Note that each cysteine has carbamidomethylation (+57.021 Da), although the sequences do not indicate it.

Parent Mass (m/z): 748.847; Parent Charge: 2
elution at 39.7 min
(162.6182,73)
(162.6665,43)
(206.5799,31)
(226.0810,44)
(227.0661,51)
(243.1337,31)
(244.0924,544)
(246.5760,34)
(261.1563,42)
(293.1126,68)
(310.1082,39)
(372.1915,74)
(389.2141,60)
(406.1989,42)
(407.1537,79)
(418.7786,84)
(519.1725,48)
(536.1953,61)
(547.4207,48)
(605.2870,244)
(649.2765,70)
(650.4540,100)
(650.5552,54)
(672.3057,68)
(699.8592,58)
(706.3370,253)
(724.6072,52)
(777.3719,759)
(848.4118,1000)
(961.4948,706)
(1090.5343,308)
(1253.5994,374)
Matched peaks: 261.1563 (y3), 389.2141 (y4), 605.2870 (y6), 706.3370 (y7), 777.3719 (y8), 848.4118 (y9), 961.4948 (y10), 1090.5343 (y11), 1253.5994 (y12), 244.0924 (b2), 407.1537 (b3), 536.1953 (b4), 649.2765 (b5), 372.1915 (y4-NH3), 226.0810 (b2-H2O), 227.0661 (b2-NH3), 519.1725 (b4-NH3), 243.1337 (int. EL), 293.1126 (int. YE), 406.1989 (int. YEL)
Candidate peptides:
* DQYELAATSEQGGK	confident
PTMs: none
Chemical formula: C62H97N17O26
Theoretical neutral mass: 1495.6791 Da
Intensity explained: 88%
Cleavages seen: 9 of 13
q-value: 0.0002
Protein match: Sodium/potassium-transporting ATPase subunit alpha (atp1a1b, A0A6P6KQ07)
Order not shown by the fragments: D1-Q2, S9-E10, G12-K14

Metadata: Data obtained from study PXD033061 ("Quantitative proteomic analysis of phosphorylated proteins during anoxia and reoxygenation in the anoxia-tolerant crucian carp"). Derived from Carassius carassius. Experimental condition: material: brain; extract: phosphopeptides (TiO2 enrichment). The digesting enzyme was trypsin. The instrument in this experiment was Q Exactive.